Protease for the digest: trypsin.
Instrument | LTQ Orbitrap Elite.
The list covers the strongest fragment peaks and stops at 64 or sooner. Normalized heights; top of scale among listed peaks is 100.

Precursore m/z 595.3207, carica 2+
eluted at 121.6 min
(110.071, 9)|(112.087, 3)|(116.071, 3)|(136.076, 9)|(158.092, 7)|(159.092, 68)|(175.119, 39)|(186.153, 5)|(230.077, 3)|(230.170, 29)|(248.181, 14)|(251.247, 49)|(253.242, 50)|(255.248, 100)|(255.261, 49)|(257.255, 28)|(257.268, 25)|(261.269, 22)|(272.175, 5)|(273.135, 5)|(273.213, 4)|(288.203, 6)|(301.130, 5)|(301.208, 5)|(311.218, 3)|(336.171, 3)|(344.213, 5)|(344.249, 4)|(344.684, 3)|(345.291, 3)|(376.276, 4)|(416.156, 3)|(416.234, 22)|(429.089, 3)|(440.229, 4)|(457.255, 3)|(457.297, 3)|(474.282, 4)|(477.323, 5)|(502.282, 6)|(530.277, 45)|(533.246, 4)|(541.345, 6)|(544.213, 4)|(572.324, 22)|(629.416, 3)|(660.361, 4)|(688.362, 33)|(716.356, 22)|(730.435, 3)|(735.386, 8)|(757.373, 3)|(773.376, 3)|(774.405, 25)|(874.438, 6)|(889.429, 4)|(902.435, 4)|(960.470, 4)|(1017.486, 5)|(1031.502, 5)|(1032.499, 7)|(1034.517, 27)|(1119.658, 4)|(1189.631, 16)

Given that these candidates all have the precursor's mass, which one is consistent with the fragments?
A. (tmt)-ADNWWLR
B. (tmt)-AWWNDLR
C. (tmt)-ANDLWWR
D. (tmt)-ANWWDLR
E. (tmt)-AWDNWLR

(tmt)-ADNWWLR (A). Matched b and y ions by option: 11 for A, 5 for B, 5 for C, 5 for D and 7 for E.

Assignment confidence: high
Assigned peaks:
y1+ 175.119
y2+ 288.203
y3+ 474.282
y4+ 660.361
y5+ 774.405
y6+ 889.429
b1+ 301.208
b2+ 416.234
b3+ 530.277
b4+ 716.356
b5+ 902.435
y1-NH3+ 158.092
y3-NH3+ 457.255
y5-NH3+ 757.373
a1+ 273.213
a3+ 502.282
a4+ 688.362
a5+ 874.438
precursor+ 1189.631
internal-DNW 416.156
imm. R-NH3 112.087
imm. W 159.092
cleaved tag 230.170